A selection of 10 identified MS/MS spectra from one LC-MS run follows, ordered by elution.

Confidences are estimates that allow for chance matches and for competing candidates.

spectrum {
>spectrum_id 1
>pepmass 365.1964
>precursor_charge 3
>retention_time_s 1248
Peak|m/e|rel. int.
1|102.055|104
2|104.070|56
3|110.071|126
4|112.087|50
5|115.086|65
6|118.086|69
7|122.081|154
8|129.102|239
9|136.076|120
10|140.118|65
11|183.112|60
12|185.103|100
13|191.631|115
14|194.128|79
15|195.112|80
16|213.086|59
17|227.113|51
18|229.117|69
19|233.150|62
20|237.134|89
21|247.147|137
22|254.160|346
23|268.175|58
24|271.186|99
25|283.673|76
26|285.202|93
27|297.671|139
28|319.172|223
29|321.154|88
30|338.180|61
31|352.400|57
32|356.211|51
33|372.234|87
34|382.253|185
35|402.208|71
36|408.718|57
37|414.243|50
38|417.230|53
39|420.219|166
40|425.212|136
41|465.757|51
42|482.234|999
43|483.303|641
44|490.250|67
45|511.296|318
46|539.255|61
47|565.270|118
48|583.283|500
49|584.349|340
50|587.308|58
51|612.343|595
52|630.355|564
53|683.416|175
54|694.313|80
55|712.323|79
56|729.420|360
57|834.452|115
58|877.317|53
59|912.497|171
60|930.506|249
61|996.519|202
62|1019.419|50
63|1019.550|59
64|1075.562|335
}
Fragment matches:
y2+ +RY	338.180
y3+ +S	425.212
y4+ +G	482.234
y5+ +T	583.283
y6+ +E	712.323
y8+ +RK	996.519
b2+ +PR	254.160
b3+ +K	382.253
b3++	191.631
b4+ +E	511.296
b5+ +T	612.343
b8+ +GSR	912.497
y2-NH3+	321.154
y5-H2O+	565.270
y6-H2O+	694.313
y8-NH3++	490.250
b2-NH3+	237.134
b4-H2O++	247.147
b5-H2O++	297.671
a4+	483.303
a5+	584.349
RK internal	285.202
TGSR internal	402.208
RKE internal	414.243
immonium E	102.055
immonium R-NH3	112.087
immonium Y	136.076
Best hit: PRKETGSRY, probability 99%
Cleavages seen: 8 of 8; Residues the ladder does not order: none

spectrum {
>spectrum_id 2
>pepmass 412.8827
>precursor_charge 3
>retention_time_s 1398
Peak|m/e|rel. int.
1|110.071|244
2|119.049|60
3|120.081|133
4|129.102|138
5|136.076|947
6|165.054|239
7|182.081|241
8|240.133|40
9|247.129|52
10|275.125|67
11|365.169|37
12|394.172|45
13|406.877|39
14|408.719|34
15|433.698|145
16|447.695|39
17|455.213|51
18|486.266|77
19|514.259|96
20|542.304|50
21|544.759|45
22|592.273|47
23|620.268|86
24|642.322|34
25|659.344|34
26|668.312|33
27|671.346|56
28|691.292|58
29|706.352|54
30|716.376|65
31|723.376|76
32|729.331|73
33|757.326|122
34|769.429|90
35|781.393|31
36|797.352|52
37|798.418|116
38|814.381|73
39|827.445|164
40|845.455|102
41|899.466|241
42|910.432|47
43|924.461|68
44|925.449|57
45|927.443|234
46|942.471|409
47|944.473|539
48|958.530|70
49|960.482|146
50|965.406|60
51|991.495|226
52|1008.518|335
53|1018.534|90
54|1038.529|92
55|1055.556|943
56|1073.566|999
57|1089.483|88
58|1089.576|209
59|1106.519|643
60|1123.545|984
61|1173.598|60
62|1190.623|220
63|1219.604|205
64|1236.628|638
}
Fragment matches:
y1+ +Y	182.081
y5+	723.376
y7+ +RE	1008.518
y8+ +D	1123.545
b4+	514.259
b5+ +Q	642.322
b6+ +R	798.418
b8+ +EK	1055.556
y5-NH3+	706.352
y7-NH3+	991.495
y8-NH3+	1106.519
b6-NH3+	781.393
b7-NH3+	910.432
b8-NH3+	1038.529
a4+	486.266
p-H2O+++	406.877
p+	1236.628
QREK internal	542.304
immonium Y	136.076
Best hit: LDREQREKY, probability 99%
Cleavages seen: 6 of 8; Residues the ladder does not order: R3-E4, E7-K8

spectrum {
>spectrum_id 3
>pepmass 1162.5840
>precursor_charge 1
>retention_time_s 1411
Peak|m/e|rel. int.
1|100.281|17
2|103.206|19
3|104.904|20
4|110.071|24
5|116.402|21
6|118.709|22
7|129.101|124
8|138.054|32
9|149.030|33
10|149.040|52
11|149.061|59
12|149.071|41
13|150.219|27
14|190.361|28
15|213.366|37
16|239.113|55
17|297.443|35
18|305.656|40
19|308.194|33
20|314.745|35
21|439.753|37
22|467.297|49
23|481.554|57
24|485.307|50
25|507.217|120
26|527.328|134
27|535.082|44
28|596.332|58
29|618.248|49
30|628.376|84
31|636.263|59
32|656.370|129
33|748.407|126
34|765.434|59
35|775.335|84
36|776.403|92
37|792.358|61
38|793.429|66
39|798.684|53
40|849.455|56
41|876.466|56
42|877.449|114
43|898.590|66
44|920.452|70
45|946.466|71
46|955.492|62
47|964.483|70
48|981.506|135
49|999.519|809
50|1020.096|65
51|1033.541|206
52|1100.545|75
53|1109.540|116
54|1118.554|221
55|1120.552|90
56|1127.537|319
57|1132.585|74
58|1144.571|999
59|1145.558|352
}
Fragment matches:
y4+	507.217
y5+ +E	636.263
y6+ +R	792.358
y7+ +K	920.452
y8+ +L	1033.541
b4+	527.328
b5+ +E	656.370
b6+ +H	793.429
b8+ +TS	981.506
y5-H2O+	618.248
y6-NH3+	775.335
b6-NH3+	776.403
b7-H2O+	876.466
b7-NH3+	877.449
b8-NH3+	964.483
a5+	628.376
a6+	765.434
p-H2O+	1144.571
p-NH3+	1145.558
HT internal	239.113
immonium H	110.071
Best hit: ELKREHTSY, probability 99%
Cleavages seen: 7 of 8; Residues the ladder does not order: T7-S8

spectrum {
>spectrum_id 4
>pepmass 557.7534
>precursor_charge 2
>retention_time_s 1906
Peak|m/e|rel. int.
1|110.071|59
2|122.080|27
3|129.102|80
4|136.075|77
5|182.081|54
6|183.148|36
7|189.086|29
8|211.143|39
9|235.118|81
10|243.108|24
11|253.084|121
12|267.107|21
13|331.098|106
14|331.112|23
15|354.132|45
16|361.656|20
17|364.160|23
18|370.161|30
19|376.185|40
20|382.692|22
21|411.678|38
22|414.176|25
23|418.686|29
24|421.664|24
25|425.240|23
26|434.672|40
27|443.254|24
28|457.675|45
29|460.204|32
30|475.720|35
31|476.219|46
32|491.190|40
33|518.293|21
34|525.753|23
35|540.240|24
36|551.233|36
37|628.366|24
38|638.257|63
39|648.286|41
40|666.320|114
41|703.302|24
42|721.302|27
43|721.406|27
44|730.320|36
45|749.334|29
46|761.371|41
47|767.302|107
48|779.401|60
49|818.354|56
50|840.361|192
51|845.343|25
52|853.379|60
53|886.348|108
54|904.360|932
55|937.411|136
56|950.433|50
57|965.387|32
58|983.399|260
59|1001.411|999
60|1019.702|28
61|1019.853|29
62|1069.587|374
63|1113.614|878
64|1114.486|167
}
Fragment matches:
y2+ +SM(+15.99)	253.084
y3+ +T	354.132
y4+ +H	491.190
y5+ +F	638.257
y6+ +E	767.302
y7+ +H	904.360
y8+ +P	1001.411
b2+ +IP	211.143
b6+	761.371
y2-CH4SO+	189.086
y6-CH4SO+	703.302
y7-CH4SO+	840.361
y7-H2O+	886.348
y8-CH4SO+	937.411
y8-H2O+	983.399
a2+	183.148
p-CH4SO++	525.753
PH internal	235.118
HE internal	267.107
PHE internal	364.160
HEF internal	414.176
HEFH internal	551.233
PHEFH internal	648.286
PHEFHT internal	749.334
immonium H	110.071
Best hit: IPHEFHTSM(+15.99), probability 99%
Cleavages seen: 7 of 8; Residues the ladder does not order: S8-M9

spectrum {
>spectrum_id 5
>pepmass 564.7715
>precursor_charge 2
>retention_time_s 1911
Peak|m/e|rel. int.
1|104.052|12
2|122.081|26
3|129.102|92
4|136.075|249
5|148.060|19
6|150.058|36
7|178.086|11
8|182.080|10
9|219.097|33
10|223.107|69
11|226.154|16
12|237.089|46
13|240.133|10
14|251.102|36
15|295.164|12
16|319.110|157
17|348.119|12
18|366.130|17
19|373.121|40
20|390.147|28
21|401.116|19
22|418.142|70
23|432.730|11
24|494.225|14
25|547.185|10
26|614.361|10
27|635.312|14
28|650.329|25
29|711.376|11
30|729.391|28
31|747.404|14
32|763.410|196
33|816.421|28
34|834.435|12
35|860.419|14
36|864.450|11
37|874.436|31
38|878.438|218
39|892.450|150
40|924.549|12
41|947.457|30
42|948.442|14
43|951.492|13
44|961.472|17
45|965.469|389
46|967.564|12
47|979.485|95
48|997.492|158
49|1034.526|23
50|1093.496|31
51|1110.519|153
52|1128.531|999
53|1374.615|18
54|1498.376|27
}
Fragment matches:
y1+ +M	150.058
y2+ +S	237.089
y4+ +KE	494.225
y5+ +R	650.329
y7+ +DL	878.438
y8+ +S	965.469
b2+ +YS	251.102
b3+ +D	366.130
b5+ +LR	635.312
b6+ +K	763.410
b7+ +E	892.450
b8+ +S	979.485
y7-H2O+	860.419
y8-H2O+	947.457
y8-NH3+	948.442
b3-H2O+	348.119
b7-H2O+	874.436
b8-H2O+	961.472
a2+	223.107
a7+	864.450
a8+	951.492
p+	1128.531
immonium M	104.052
immonium Y	136.075
Best hit: YSDLRKESM, probability 99%
Cleavages seen: 8 of 8; Residues the ladder does not order: none

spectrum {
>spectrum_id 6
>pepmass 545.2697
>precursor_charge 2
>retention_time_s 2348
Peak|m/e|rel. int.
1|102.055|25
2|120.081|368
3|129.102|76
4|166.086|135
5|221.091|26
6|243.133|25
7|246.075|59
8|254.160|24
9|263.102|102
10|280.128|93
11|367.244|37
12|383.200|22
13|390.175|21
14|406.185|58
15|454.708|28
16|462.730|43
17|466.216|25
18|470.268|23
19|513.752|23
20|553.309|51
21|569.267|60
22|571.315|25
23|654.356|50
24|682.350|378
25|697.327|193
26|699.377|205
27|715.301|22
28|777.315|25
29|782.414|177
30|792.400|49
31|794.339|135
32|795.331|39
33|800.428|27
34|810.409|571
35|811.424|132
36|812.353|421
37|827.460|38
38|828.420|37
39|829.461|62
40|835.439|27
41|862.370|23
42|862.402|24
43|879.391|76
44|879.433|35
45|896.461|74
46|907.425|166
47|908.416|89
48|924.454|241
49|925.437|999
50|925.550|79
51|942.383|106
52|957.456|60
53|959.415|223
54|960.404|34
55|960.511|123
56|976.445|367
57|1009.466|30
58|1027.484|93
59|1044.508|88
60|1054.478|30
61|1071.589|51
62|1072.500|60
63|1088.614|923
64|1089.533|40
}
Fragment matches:
y1+ +F	166.086
y2+ +N	280.128
y7+	879.391
y8+ +P	976.445
b3+ +LPR	367.244
b5+ +EG	553.309
b6+ +E	682.350
b7+ +Q	810.409
b8+ +N	924.454
b8++	462.730
y2-NH3+	263.102
y3-H2O+	390.175
y7-NH3+	862.370
y8-NH3+	959.415
b7-H2O+	792.400
b8-NH3+	907.425
a6+	654.356
a7+	782.414
a8+	896.461
p+	1089.533
PRE internal	383.200
PREGE internal	569.267
PREGEQ internal	697.327
immonium E	102.055
immonium F	120.081
Best hit: LPREGEQNF, probability 99%
Cleavages seen: 7 of 8; Residues the ladder does not order: E4-G5

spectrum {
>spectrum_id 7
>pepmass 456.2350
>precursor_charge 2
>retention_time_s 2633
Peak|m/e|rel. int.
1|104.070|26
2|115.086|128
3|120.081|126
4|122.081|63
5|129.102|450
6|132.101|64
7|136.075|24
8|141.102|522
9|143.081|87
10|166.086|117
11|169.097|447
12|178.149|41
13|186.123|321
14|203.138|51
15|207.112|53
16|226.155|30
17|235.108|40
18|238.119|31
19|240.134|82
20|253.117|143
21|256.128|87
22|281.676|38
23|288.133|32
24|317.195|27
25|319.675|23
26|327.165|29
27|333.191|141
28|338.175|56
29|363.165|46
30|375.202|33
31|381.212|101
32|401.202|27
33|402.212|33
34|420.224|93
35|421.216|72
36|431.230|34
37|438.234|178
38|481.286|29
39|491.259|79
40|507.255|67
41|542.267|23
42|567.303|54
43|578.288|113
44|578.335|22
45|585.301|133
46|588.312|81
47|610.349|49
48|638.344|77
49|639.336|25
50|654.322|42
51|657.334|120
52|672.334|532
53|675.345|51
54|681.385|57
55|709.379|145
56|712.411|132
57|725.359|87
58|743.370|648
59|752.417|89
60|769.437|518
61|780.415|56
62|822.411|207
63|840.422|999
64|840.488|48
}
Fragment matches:
y1+ +F	166.086
y2+ +S	253.117
y3+ +K	381.212
y4+ +G	438.234
y5+ +F	585.301
y6+ +S	672.334
y7+ +A	743.370
y8+ +P	840.422
b2+ +AP	169.097
b3+ +A	240.134
b4+ +S	327.165
y2-H2O+	235.108
y4-H2O+	420.224
y6-H2O+	654.322
y7-H2O+	725.359
y8-H2O+	822.411
a2+	141.102
GK internal	186.123
PAS-H2O internal	238.119
PAS internal	256.128
FGK internal	333.191
ASFG internal	363.165
PASFGK internal	588.312
immonium F	120.081
Best hit: APASFGKSF, probability 99%
Cleavages seen: 8 of 8; Residues the ladder does not order: none

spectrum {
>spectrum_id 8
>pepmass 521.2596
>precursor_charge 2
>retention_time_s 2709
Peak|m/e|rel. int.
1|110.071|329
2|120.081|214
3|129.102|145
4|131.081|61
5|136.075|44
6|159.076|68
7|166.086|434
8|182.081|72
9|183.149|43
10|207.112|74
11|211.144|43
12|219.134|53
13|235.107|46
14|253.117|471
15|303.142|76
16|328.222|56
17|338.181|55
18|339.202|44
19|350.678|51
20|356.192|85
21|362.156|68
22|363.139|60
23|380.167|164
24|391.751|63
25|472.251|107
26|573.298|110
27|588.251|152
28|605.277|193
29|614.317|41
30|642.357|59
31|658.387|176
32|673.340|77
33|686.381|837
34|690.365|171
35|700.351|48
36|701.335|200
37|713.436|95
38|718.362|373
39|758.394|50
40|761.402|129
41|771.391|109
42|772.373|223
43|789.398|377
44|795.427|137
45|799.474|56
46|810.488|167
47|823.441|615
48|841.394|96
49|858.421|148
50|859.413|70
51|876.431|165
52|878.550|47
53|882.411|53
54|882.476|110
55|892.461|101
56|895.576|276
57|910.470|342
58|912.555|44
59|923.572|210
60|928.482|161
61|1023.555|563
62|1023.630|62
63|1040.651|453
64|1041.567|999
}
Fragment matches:
y1+ +F	166.086
y2+ +S	253.117
b3+ +QNH	380.167
b5+ +PQ	605.277
b5++	303.142
b6+ +L	718.362
b7+ +A	789.398
b8+ +S	876.431
y2-H2O+	235.107
b3-H2O+	362.156
b3-NH3+	363.139
b5-NH3+	588.251
b6-H2O+	700.351
b6-NH3+	701.335
b6-H2O++	350.678
b7-H2O+	771.391
b7-NH3+	772.373
b8-H2O+	858.421
a6+	690.365
a7+	761.402
PQL internal	339.202
immonium H	110.071
immonium F	120.081
Best hit: QNHPQLASF, probability 99%
Cleavages seen: 5 of 8; Residues the ladder does not order: Q1-H3, P4-Q5

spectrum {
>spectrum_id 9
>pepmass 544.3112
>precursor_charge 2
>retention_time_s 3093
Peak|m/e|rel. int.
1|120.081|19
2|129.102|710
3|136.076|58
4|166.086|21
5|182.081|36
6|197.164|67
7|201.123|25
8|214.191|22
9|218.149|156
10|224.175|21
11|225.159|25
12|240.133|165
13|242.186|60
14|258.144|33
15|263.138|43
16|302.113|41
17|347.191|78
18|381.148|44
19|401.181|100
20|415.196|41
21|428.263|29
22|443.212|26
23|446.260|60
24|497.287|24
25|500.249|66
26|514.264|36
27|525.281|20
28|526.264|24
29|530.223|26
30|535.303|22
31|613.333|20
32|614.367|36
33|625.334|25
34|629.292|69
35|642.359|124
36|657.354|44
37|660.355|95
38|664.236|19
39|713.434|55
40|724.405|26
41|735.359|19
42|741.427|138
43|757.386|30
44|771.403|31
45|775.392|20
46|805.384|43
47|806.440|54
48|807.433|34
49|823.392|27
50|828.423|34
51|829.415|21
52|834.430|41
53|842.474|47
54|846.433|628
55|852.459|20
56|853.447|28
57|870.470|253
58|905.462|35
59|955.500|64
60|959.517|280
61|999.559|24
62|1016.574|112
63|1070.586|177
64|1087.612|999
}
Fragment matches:
y2+ +KA	218.149
y3+ +E	347.191
y4+ +V	446.260
y6+ +DV	660.355
y7+ +W	846.433
y8+ +I	959.517
b2+ +KI	242.186
b3+ +W	428.263
b5+ +DV	642.359
b6+ +V	741.427
b7+ +E	870.470
y2-NH3+	201.123
y7-H2O+	828.423
b2-H2O+	224.175
b2-NH3+	225.159
b4-H2O+	525.281
b4-NH3+	526.264
b5-NH3+	625.334
b6-NH3+	724.405
b7-H2O+	852.459
b7-NH3+	853.447
a2+	214.191
a5+	614.367
a6+	713.434
a7+	842.474
p-H2O++	535.303
p+	1087.612
WDV internal	401.181
IWD internal	415.196
DVVE internal	443.212
WDVV internal	500.249
IWDV internal	514.264
Best hit: KIWDVVEKA, probability 99%
Cleavages seen: 6 of 8; Residues the ladder does not order: D4-V5, K8-A9

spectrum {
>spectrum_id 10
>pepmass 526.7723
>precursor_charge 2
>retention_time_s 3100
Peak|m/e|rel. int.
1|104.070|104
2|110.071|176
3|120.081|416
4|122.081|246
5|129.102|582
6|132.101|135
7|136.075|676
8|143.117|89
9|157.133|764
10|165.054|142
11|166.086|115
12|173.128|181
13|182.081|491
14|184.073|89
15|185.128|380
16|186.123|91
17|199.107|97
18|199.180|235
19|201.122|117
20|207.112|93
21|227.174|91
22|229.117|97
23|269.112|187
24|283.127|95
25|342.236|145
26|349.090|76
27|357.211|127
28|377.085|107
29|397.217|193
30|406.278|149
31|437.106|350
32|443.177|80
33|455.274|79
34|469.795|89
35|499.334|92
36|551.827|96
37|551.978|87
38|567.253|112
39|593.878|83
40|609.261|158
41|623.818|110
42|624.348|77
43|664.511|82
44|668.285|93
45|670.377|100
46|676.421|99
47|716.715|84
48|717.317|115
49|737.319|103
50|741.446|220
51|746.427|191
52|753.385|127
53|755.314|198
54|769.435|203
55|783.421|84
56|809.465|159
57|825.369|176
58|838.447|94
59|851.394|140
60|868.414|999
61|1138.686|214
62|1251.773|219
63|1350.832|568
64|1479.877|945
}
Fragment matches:
y1+ +L	132.101
y3+ +HQ	397.217
y5+ +NL	624.348
y6+ +E	753.385
y7+ +D	868.414
b2+ +AL	185.128
a2+	157.133
immonium H	110.071
Best hit: ALDENLHQL, probability 99%
Cleavages seen: 5 of 8; Residues the ladder does not order: A1-L2, N5-L6, H7-Q8

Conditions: The analysis was done without digesting the sample with a protease. Instrument = Orbitrap Fusion Lumos.